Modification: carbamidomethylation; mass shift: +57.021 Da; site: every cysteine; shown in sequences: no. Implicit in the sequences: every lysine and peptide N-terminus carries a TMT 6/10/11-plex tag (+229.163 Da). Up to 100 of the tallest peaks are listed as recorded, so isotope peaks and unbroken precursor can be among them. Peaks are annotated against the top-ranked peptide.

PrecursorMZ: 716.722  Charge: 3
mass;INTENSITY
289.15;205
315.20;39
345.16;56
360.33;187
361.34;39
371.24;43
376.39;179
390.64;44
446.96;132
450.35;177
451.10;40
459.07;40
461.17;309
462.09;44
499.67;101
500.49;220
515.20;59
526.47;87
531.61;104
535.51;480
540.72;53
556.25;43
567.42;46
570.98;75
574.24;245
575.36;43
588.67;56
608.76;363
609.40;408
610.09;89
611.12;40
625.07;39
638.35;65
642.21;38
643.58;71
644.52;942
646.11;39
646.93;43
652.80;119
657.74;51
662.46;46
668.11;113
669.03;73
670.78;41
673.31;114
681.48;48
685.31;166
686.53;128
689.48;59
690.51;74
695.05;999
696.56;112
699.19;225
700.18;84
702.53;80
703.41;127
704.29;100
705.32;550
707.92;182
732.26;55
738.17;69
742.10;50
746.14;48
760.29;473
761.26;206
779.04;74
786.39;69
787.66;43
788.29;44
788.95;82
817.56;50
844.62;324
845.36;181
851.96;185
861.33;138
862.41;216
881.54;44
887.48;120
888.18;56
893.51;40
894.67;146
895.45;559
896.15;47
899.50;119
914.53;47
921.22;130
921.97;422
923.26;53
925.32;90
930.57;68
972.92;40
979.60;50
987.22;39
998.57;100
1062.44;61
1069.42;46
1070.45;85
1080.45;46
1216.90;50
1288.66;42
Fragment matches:
- 289.15: y2 +NR
- 461.17: y4 +TA
- 574.24: y5 +L
- 703.41: y6 +E
- 760.29: y7 +G
- 861.33: y8 +T
- 817.56: y16(2+)
- 515.20: b3 +GDL
- 786.39: b6 +AAQ[Deamidated]
- 899.50: b7 +L
- 450.35: b7(2+)
- 998.57: b8 +V
- 535.51: b9(2+) +A
- 608.76: b10(2+) +F
- 644.52: b11(2+) +A
- 695.05: b12(2+) +T
- 844.62: b15(2+) +GEL
- 895.45: b16(2+) +T
- 930.57: b17(2+) +A
- 556.25: y5-H2O
- 685.31: y6-H2O
- 526.47: b9-H2O(2+)
- 462.09: y4+i
- 575.36: y5+i
- 761.26: y7+i
Ranking:
* GDLAAQ[Deamidated]LVAFATGELTANR (0.95)
Modifications: deamidation on Q6
Elemental formula: C91[13C]4H155N24[15N]O31
Matched intensity: 47%
Bond coverage: 13 of 18
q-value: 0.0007
Protein match: Uncharacterized protein (PAPYR_7483, A0ABQ8UD57)
Protein positions: 92-110
Observed mass: 2147.144 Da
Residues whose order the peaks leave open: G1-L3, A4-Q6, N18-R19

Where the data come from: Derived from Paratrimastix pyriformis. Recorded for this sample: material: cells; tmt channels: differential centrifugation subcellular fractions (LOPIT). Digested with trypsin. MS2 spectra: CID, acquired on Orbitrap Fusion. Fragment masses are of low resolution, good to about 0.5 m/z.